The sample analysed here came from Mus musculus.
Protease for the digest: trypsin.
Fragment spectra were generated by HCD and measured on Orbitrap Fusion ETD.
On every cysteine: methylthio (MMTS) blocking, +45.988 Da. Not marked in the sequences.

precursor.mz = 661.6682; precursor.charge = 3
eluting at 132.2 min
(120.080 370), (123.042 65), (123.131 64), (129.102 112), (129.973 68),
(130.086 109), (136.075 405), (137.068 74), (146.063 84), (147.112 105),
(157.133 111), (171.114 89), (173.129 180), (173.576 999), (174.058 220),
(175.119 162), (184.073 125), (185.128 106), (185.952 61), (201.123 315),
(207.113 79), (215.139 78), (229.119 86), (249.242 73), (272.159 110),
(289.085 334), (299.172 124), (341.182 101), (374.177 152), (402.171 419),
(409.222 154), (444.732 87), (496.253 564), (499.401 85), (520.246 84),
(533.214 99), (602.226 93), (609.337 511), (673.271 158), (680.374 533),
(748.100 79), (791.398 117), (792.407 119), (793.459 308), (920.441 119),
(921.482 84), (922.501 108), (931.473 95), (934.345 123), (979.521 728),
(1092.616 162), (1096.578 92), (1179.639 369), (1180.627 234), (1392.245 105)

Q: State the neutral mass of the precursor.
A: 1981.983 Da, from (m/z − 1.00728) × 3.

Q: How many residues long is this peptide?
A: It contains 18 residues.

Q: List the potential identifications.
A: [Acetyl]-MDLMSALSLGELALSFSR (confidence 0.99)

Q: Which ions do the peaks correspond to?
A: imm. F at 120.080; a1+ at 146.063; internal-AL-CO at 157.133; internal-LG at 171.114; internal-LS-CO at 173.129; b1+ at 174.058; y1+ at 175.119; internal-AL at 185.128; internal-LS at 201.123; internal-DL at 229.119; internal-SAL at 272.159; b2+ at 289.085; a3+ at 374.177; b3+ at 402.171; y3+ at 409.222; y4+ at 496.253; b4+ at 533.214; b5-H2O+ at 602.226; y5+ at 609.337; b6-H2O+ at 673.271; y6+ at 680.374; y7+ at 793.459; y8+ at 922.501; y9+ at 979.521; y10+ at 1092.616; y11+ at 1179.639

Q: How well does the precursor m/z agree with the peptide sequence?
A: Compared with the calculated m/z (661.6690), the error amounts to -1.3 ppm.

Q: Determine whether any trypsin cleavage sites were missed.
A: Missed sites: 0.

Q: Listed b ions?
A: b1, b2, b3 and b4.

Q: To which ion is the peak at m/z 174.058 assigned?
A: mz=174.058; ion=b1+; description=the first residue (M), charge 1+